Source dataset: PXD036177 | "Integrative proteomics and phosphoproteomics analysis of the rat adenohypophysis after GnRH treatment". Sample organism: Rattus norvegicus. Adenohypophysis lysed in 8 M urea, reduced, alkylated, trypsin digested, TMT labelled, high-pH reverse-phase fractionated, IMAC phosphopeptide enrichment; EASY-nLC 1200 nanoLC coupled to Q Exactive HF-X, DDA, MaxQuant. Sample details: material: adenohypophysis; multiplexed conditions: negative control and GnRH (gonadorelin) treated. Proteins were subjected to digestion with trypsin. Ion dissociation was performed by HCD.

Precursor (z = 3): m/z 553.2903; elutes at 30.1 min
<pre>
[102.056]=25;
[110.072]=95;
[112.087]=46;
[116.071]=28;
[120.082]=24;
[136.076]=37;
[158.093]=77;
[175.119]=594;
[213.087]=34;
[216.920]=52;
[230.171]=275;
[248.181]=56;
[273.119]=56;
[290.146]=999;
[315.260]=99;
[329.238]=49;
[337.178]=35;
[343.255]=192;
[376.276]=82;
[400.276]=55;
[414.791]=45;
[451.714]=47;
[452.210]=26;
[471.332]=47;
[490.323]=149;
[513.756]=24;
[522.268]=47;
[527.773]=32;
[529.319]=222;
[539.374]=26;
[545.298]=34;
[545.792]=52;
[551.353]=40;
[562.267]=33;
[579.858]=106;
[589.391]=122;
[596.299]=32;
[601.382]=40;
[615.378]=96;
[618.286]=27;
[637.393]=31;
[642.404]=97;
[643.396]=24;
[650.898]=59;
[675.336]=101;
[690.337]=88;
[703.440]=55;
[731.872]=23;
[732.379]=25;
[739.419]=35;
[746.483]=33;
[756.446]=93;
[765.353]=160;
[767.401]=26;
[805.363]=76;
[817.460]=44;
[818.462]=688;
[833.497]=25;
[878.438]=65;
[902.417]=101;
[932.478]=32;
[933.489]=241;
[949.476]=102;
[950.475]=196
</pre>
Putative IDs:
- [TMT6plex]-VAELNPDQNC[Carbamidomethyl]IR | 99%
Modifications: a TMT 6/10/11-plex tag on the N-terminus and carbamidomethylation on C10
Theoretical neutral mass: 1656.8456 Da
Precursor mass error: +2.1 ppm
Share of listed intensity explained: 29%
Measured neutral mass: 1656.849 Da
Order not fixed by the main ion series: Q8-I11
Interpreted peaks:
102.056: imm(E)
112.087: imm(R-17)
158.093: y1-17
175.119: y1
230.171: cleaved tag
329.238: b1
400.276: b2
451.714: y7^2
529.319: b3
642.404: b4
690.337: y5
739.419: b5-17
756.446: b5
805.363: y6
902.417: y7